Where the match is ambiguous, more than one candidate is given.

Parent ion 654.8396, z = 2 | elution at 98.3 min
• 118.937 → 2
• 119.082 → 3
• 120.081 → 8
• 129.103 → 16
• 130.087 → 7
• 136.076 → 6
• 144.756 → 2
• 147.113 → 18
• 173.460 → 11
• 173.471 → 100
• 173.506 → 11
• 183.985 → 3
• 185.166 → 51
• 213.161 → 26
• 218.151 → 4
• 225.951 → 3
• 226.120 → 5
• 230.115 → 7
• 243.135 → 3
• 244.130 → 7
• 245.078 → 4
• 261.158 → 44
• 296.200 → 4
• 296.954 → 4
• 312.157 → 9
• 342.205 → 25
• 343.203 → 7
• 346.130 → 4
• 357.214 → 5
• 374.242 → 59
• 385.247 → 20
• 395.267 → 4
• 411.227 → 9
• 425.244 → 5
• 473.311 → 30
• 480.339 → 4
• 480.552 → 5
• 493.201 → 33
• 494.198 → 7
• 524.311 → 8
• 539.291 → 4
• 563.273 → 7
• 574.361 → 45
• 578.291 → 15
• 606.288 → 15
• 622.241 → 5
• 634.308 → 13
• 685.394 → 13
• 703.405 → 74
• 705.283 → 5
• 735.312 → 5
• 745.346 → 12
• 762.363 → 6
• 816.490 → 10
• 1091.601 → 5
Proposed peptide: LVEC[Trioxidation]LETVLNK
Conf.: strong
Close rivals: nothing close
PTMs: trioxidation on C4
Molecular formula: C55H97N13O21S
Explained intensity: 61%
Backbone bonds with an ion: 9 of 10
Precursor neutral mass: 1307.665 Da
Order not fixed by the main ion series: L1-V2
Peaks accounted for: y6 703.405; y3 374.242; a2 185.166; y5 574.361; y2 261.158; b4 493.201; y4 473.311; b2 213.161; b3 342.205; y1 147.113; y1-H2O 129.103; a5 578.291; b5 606.288; y6-H2O 685.394; y7 816.490; y6-H2O++ 343.203; y2-NH3 244.130; y1-NH3 130.087; y3-NH3 357.214; internal-LE 243.135

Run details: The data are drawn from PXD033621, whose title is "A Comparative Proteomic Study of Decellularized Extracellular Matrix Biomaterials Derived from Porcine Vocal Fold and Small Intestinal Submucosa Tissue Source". The specimen is from Sus scrofa. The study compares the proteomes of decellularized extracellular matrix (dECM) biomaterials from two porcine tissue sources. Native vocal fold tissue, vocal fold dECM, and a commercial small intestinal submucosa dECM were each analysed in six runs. Experimental condition: material: small intestinal submucosa; treatment: decellularized (commercial). Proteolysis: trypsin. The spectra were recorded on Orbitrap Fusion.